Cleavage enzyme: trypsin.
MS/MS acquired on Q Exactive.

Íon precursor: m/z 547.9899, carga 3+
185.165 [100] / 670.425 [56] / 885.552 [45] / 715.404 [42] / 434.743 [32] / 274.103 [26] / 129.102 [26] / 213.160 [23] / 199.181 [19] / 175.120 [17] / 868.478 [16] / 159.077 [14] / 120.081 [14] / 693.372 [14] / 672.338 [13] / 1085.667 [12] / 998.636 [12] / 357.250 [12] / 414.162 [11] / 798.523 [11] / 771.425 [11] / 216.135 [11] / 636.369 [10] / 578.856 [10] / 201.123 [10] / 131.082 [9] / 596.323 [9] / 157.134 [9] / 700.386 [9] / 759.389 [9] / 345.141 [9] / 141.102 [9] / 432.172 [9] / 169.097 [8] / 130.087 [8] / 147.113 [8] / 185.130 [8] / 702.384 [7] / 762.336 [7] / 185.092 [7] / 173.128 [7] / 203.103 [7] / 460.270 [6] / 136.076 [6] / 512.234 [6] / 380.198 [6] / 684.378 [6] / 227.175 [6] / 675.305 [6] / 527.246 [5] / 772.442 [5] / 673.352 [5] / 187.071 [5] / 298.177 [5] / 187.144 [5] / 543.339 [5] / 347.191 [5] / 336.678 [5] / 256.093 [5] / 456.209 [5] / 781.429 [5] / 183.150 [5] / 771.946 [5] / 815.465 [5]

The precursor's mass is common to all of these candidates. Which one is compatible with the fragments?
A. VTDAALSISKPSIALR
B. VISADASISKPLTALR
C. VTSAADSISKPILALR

Pick B, VISADASISKPLTALR. Matches among the b and y ions: 4 for A, 12 for B and 3 for C.

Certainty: 0.99
Labelled peaks: 185.165 a2, 670.425 y6, 885.552 y8, 715.404 y14 2+, 274.103 SAD internal, 213.160 b2, 175.120 y1, 159.077 SA internal, 1085.667 y10, 998.636 y9, 798.523 y7, 216.135 SK internal, 636.369 y12 2+, 578.856 y11 2+, 201.123 IS internal, 131.082 SA-CO internal, 157.134 AL-CO internal, 345.141 SADA internal, 185.130 AL internal, 173.128 IS-CO internal, 772.442 y15 2+ M+1, 187.071 AD internal, 543.339 y10 2+, 256.093 SAD-H2O internal, 771.946 y15 2+